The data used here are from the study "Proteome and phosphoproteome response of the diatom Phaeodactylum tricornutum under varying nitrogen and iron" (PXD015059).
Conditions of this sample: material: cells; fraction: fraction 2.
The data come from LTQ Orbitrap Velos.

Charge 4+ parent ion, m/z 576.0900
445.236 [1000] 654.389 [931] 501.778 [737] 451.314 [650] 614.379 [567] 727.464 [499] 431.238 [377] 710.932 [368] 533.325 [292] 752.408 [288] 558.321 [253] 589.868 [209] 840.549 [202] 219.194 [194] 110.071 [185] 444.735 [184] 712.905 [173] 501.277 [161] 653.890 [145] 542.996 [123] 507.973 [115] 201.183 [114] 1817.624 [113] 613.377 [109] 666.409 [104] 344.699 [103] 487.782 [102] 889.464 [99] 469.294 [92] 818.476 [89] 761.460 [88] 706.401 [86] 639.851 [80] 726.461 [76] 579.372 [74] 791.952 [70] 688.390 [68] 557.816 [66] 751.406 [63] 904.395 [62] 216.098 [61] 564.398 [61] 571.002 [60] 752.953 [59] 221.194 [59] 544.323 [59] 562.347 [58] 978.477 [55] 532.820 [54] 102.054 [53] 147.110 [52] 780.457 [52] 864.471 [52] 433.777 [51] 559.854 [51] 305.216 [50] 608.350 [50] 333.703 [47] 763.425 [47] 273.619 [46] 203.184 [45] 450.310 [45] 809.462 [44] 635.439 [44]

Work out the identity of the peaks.
102.054 (immonium E), 305.216 (tag ion), 333.703 (y3^2), 433.777 (b2^2), 451.314 (y1), 469.294 (b3^2), 533.325 (b4^2), 562.347 (y2-NH3), 579.372 (y2), 589.868 (b5^2), 654.389 (b6^2), 666.409 (y3), 710.932 (b7^2), 752.953 (b8-NH3^2), 761.460 (b8^2), 763.425 (y4-NH3), 780.457 (y4), 809.462 (b9-H2O^2), 818.476 (b9^2), 864.471 (y5-NH3)

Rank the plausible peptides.
(+304.21)-K(+304.21)EAQLEITNSQK(+304.21)
How sure: 99%

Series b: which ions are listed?
b2, b3, b4, b5, b6, b7, b8 and b9.